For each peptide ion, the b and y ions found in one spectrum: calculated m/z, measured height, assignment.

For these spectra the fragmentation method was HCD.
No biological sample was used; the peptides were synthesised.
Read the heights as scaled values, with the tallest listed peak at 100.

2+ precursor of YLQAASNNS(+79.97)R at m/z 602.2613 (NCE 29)
mass:175.119 | int:15.00 | id:y1 / mass:277.155 | int:50.00 | id:b2 / mass:405.213 | int:38.99 | id:b3 / mass:464.188 | int:13.00 | id:y8++ / mass:476.250 | int:13.00 | id:b4 / mass:547.287 | int:5.00 | id:b5 / mass:570.203 | int:11.00 | id:y4 / mass:657.235 | int:48.00 | id:y5 / mass:728.272 | int:60.01 | id:y6 / mass:799.309 | int:100.00 | id:y7
mass:927.368 | int:17.00 | id:y8

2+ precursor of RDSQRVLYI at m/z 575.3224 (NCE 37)
mass:132.102 | int:28.20 | id:y1 / mass:272.135 | int:56.40 | id:b2 / mass:295.165 | int:84.62 | id:y2 / mass:322.167 | int:100.00 | id:b5++ / mass:359.167 | int:15.38 | id:b3 / mass:371.701 | int:29.49 | id:b6++ / mass:428.243 | int:39.75 | id:b7++ / mass:487.226 | int:17.94 | id:b4 / mass:509.775 | int:38.45 | id:b8++ / mass:663.419 | int:6.41 | id:y5
mass:791.477 | int:12.82 | id:y6 / mass:878.509 | int:89.75 | id:y7 / mass:993.536 | int:57.71 | id:y8

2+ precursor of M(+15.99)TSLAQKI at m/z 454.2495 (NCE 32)
mass:132.102 | int:23.54 | id:y1 / mass:249.090 | int:76.46 | id:b2 / mass:260.197 | int:100.00 | id:y2 / mass:336.122 | int:11.77 | id:b3 / mass:388.255 | int:23.54 | id:y3 / mass:449.206 | int:11.77 | id:b4 / mass:459.293 | int:88.23 | id:y4 / mass:520.244 | int:11.77 | id:b5 / mass:572.377 | int:35.30 | id:y5 / mass:659.409 | int:82.37 | id:y6
mass:760.456 | int:11.77 | id:y7

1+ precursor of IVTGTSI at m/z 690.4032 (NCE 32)
mass:213.160 | int:100.00 | id:b2 / mass:219.134 | int:68.99 | id:y2 / mass:314.207 | int:21.00 | id:b3 / mass:320.182 | int:14.00 | id:y3 / mass:371.229 | int:27.00 | id:b4 / mass:472.277 | int:16.00 | id:b5 / mass:478.251 | int:28.00 | id:y5

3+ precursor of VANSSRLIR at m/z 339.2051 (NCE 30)
mass:171.113 | int:5.00 | id:b2 / mass:175.119 | int:26.00 | id:y1 / mass:288.203 | int:5.00 | id:y2 / mass:322.714 | int:2.00 | id:y5++ / mass:366.230 | int:6.00 | id:y6++ / mass:401.287 | int:5.00 | id:y3 / mass:423.251 | int:37.99 | id:y7++ / mass:458.770 | int:100.00 | id:y8++

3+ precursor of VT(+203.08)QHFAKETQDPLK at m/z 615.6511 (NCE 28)
mass:147.113 | int:12.00 | id:y1 / mass:260.197 | int:3.00 | id:y2 / mass:357.250 | int:100.00 | id:y3 / mass:472.277 | int:10.00 | id:y4 / mass:600.335 | int:6.00 | id:y5 / mass:657.346 | int:33.01 | id:y11++ / mass:701.383 | int:15.00 | id:y6 / mass:721.375 | int:21.00 | id:y12++ / mass:830.425 | int:16.00 | id:y7 / mass:958.520 | int:12.00 | id:y8
mass:1029.557 | int:27.00 | id:y9 / mass:1176.626 | int:29.00 | id:y10 / mass:1313.685 | int:8.00 | id:y11

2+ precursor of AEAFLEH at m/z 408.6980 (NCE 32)
mass:156.077 | int:100.00 | id:y1 / mass:201.087 | int:54.00 | id:b2 / mass:272.124 | int:5.00 | id:b3 / mass:273.140 | int:4.00 | id:y4++ / mass:285.119 | int:34.01 | id:y2 / mass:398.203 | int:26.00 | id:y3 / mass:545.272 | int:16.00 | id:y4 / mass:616.309 | int:26.00 | id:y5 / mass:745.352 | int:2.00 | id:y6

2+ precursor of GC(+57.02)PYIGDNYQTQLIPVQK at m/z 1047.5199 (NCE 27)
mass:218.059 | int:5.00 | id:b2 / mass:275.171 | int:7.00 | id:y2 / mass:315.112 | int:2.00 | id:b3 / mass:471.293 | int:100.00 | id:y4 / mass:478.175 | int:11.00 | id:b4 / mass:584.377 | int:8.00 | id:y5 / mass:591.260 | int:10.00 | id:b5 / mass:697.461 | int:3.00 | id:y6 / mass:808.936 | int:3.00 | id:y14++ / mass:825.519 | int:2.00 | id:y7
mass:926.567 | int:4.00 | id:y8 / mass:938.994 | int:38.99 | id:y16++ / mass:1040.414 | int:2.00 | id:b9 / mass:1054.625 | int:4.00 | id:y9 / mass:1217.689 | int:3.00 | id:y10 / mass:1331.732 | int:5.00 | id:y11 / mass:1397.579 | int:2.00 | id:b12 / mass:1446.759 | int:4.00 | id:y12 / mass:1503.780 | int:27.00 | id:y13 / mass:1510.663 | int:3.00 | id:b13
mass:1616.864 | int:6.00 | id:y14 / mass:1623.747 | int:7.00 | id:b14 / mass:1876.980 | int:2.00 | id:y16